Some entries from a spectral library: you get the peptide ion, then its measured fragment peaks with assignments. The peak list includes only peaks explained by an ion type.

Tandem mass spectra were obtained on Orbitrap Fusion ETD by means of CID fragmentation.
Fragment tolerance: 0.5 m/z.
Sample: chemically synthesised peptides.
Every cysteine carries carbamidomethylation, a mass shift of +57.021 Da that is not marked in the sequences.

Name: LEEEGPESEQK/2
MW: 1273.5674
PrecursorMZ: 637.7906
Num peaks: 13
243.2 22 b2
372.2 19 b3
404.2 23 y3
491.2 30 y4
492.2 11 y4 isotope
501.3 41 b4
629.1 100 parent-H2O 2+
717.4 22 y6
766.2 15 b7-H2O
774.3 48 y7
903.3 24 y8
1032.4 82 y9
1033.3 23 y9 isotope
How sure: very strong

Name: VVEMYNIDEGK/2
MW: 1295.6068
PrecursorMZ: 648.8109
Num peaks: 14
328.0 6 b3
448.0 7 y4
549.7 10 y9 2+
561.3 8 y5
622.1 19 b5
639.9 100 parent-H2O 2+
675.3 12 y6
832.4 6 b7-NH3
838.3 15 y7
839.2 9 y7 isotope
849.4 4 b7
969.3 13 y8
1093.4 5 b9
1098.3 23 y9
How sure: very strong

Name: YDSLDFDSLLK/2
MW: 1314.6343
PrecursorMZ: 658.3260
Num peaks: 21
251.0 6 a2
279.0 16 b2
348.2 9 b3-H2O
366.0 10 b3
451.2 6 a4
460.2 8 y4
461.1 11 b4-H2O
510.3 11 y9-H2O 2+
575.3 12 y5
594.1 14 b5
649.1 100 parent-H2O 2+
722.3 22 y6
837.3 68 y7
838.4 15 y7 isotope
856.3 6 b7
950.4 14 y8
1037.4 37 y9
1038.5 14 y9 isotope
1056.4 5 b9
1152.5 6 y10
1169.5 6 b10
How sure: very strong

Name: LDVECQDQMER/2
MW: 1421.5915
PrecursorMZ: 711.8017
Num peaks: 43
229.0 7 b2
304.1 14 y2
328.1 9 b3
429.2 4 a4
435.1 28 y3
436.1 3 y3 isotope
439.1 3 b4-H2O
457.2 17 b4
483.6 11 y7 2+
546.2 5 y4-NH3
548.2 10 y8 2+
563.2 23 y4
564.2 3 y4 isotope
597.8 66 y9 2+
599.2 3 b5-H2O
617.2 11 b5
655.3 6 y10 2+
678.2 43 y5
702.6 29 parent-H2O 2+
745.3 11 b6
789.2 4 y6-NH3
806.2 37 y6
807.2 6 y6 isotope
860.3 18 b7
861.3 3 b7 isotope
948.3 3 y7-H2O
949.3 7 y7-NH3
966.3 100 y7
967.3 16 y7 isotope
971.2 3 b8-NH3
988.3 14 b8
989.4 3 b8 isotope
1077.3 3 y8-H2O
1095.3 55 y8
1096.3 11 y8 isotope
1101.4 3 b9-H2O
1119.3 11 b9
1120.4 3 b9 isotope
1194.4 10 y9
1195.4 4 y9 isotope
1248.4 14 b10
1249.5 3 b10 isotope
1309.4 3 y10
How sure: very strong

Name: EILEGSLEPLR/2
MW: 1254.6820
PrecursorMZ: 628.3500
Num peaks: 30
215.1 7 a2
243.1 22 b2
338.2 14 b3-H2O
356.2 6 b3
385.2 100 y3
386.1 11 y3 isotope
450.7 8 y8 2+
467.2 10 b4-H2O
485.2 17 b4
507.2 42 y9 2+
514.3 62 y4
515.2 12 y4 isotope
524.2 5 b5-H2O
542.2 5 b5
619.1 36 parent-H2O 2+
714.3 21 y6
715.4 5 y6 isotope
724.3 18 b7-H2O
742.3 16 b7
771.4 79 y7
772.4 18 y7 isotope
853.3 19 b8-H2O
854.3 6 b8-H2O isotope
871.3 32 b8
872.3 7 b8 isotope
900.3 34 y8
901.3 8 y8 isotope
1013.4 24 y9
1014.4 7 y9 isotope
1081.4 5 b10
How sure: very strong

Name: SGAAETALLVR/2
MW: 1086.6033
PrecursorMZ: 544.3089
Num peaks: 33
175.1 7 y1
216.0 10 b3
259.1 3 a4
274.1 29 y2
287.1 12 b4
387.2 34 y3
398.1 11 b5-H2O
416.1 19 b5
472.2 6 y9 2+
499.2 11 b6-H2O
500.3 39 y4
501.3 6 y4 isotope
517.2 14 b6
518.2 6 b6 isotope
535.4 100 parent-H2O 2+
570.2 11 b7-H2O
571.3 30 y5
572.3 5 y5 isotope
588.2 12 b7
672.4 57 y6
673.4 12 y6 isotope
683.2 8 b8-H2O
701.3 18 b8
702.3 8 b8 isotope
796.4 8 b9-H2O
801.4 38 y7
802.4 10 y7 isotope
814.3 27 b9
815.3 5 b9 isotope
872.4 20 y8
873.4 7 y8 isotope
913.4 13 b10
914.4 4 b10 isotope
How sure: very strong